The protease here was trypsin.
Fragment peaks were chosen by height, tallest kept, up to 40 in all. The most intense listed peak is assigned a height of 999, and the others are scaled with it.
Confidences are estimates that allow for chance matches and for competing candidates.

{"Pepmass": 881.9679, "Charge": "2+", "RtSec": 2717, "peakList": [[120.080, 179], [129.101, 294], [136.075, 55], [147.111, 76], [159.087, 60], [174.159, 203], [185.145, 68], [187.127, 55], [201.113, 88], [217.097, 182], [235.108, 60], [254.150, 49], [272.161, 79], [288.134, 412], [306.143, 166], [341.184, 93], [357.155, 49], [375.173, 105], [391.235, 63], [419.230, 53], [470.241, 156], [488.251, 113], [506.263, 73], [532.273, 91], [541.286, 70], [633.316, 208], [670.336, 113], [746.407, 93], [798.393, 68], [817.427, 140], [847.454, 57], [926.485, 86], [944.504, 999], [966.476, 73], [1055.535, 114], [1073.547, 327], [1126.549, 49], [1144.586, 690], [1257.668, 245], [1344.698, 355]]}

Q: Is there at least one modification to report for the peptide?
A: No modifications to list.

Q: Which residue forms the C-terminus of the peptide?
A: K, lysine.

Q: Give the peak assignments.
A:
147.111 y1
532.273 y4
633.316 y5
746.407 y6
847.454 y7
944.504 y8
1073.547 y9
1144.586 y10
1257.668 y11
1344.698 y12
235.108 b2
306.143 b3
419.230 b4
506.263 b5
129.101 y1-H2O
926.485 y8-H2O
1055.535 y9-H2O
217.097 b2-H2O
288.134 b3-H2O
488.251 b5-H2O
391.235 a4
254.150 SAL-H2O internal
272.161 SAL internal
670.336 PTLTQE internal
120.080 Imm-F

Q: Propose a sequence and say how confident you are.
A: FSALSIAEPTLTQEQK (99%)

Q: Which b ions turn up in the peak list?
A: b2, b3, b4 and b5.

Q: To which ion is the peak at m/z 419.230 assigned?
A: m/z 419.230 represents b4, namely the first 4 residues (FSAL), charge 1+.